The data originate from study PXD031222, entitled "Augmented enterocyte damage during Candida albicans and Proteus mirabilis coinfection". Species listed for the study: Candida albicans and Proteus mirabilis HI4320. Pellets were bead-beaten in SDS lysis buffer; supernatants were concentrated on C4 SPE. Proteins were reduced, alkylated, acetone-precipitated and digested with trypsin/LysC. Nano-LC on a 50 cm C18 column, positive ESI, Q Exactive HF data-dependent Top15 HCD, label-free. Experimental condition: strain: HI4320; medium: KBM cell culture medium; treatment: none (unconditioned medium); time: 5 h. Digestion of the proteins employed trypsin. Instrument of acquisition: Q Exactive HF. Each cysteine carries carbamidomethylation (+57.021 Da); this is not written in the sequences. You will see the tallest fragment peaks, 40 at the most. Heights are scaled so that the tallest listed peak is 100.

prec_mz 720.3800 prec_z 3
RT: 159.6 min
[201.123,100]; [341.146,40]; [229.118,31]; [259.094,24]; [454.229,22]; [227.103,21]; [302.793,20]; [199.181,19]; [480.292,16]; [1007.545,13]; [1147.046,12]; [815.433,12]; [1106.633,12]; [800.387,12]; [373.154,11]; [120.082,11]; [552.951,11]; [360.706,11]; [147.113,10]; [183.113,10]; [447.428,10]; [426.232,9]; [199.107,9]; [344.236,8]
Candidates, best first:
* DLEEIPENIVADLDIHPVK - fairly confident
Molecular formula: C96H155N23O33 | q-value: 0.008 | Species: Proteus mirabilis | Neutral mass: 2158.118 Da
Labelled peaks: [(147.113, "y_1"), (480.292, "y_4"), (1007.545, "y_9"), (1106.633, "y_10"), (229.118, "b_2"), (201.123, "a_2"), (199.107, "int. PE-CO"), (227.103, "int. PE"), (259.094, "int. EE"), (341.146, "int. PEN"), (454.229, "int. IPEN")]